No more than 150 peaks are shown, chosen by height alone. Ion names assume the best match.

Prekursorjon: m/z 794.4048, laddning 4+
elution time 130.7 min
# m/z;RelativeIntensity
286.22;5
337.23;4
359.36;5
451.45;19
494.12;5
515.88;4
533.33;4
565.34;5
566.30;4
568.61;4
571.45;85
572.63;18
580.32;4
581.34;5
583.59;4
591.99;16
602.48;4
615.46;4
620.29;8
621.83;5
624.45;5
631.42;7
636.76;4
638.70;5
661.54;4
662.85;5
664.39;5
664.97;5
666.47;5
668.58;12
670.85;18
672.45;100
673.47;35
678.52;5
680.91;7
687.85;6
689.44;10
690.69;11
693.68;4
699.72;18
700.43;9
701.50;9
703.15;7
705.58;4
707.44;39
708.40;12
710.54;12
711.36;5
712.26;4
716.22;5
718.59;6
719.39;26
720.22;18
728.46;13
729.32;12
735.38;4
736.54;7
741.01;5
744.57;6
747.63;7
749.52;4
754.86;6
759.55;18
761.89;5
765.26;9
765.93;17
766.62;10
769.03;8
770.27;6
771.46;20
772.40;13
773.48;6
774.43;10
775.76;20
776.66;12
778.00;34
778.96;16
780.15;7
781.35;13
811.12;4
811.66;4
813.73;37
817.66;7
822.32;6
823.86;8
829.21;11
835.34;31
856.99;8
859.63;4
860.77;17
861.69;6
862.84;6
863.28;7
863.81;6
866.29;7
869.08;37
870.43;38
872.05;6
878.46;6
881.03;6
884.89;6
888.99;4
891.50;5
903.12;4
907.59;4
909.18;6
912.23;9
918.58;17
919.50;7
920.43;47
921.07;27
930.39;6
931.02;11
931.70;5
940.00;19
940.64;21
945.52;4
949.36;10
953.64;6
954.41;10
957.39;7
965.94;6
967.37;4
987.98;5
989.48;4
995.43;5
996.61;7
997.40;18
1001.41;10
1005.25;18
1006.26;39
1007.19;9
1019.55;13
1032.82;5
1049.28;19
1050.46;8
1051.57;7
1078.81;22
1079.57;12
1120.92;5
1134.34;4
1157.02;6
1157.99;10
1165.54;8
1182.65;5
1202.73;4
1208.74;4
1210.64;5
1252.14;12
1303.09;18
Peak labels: {"359.36": "y3 +LAR", "571.45": "y5 +PD", "672.45": "y6 +T", "771.46": "y7 +V", "918.58": "y8 +F", "668.58": "y12^2", "775.76": "y14^2 +LT", "860.77": "y16^2 +VA", "888.99": "y17^2 +G", "997.40": "y19^2 +DT", "1078.81": "y20^2 +Y", "533.33": "b2 +(+304.21)-DL", "707.44": "b4 +SS", "891.50": "b6 +PS", "1019.55": "b7 +Q", "1182.65": "b8 +Y", "778.00": "b12^2", "813.73": "b13^2 +A", "870.43": "b14^2 +L", "920.43": "b15^2 +T", "949.36": "b16^2 +G", "1049.28": "b18^2 +LS", "1252.14": "b21^2 +C(+57.02)FV", "766.62": "y14-18^2", "689.44": "b4-18", "572.63": "y5 isotope", "673.47": "y6 isotope", "708.40": "b4 isotope", "772.40": "y7 isotope", "919.50": "y8 isotope"}
Top candidate: (+304.21)-DLSSPSQYDTGVALTGLSC(+57.02)FVTPDLAR
Posterior probability: 0.99
Calculated monoisotopic mass: 3173.5875 Da
Intensity explained: 40%
Cleavages seen: 18 of 26
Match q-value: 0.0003
Source protein: AP-3 complex subunit delta-1 (Ap3d1, O54774)
Organism: Mus musculus
Neutral mass: 3173.590 Da

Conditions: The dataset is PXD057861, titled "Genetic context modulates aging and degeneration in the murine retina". Organism(s): Mus musculus. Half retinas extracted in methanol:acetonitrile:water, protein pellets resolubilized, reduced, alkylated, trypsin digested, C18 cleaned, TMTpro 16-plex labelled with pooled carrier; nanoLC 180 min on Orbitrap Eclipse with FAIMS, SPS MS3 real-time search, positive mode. Experimental condition: material: retina; mixed conditions: nine mouse strains at 4, 12 and 18 months, both sexes, plus pooled carrier channel. Digestion was done with trypsin. Mass spectrometer Orbitrap Eclipse, fragmentation CID. Fragment tolerance: 0.5 m/z.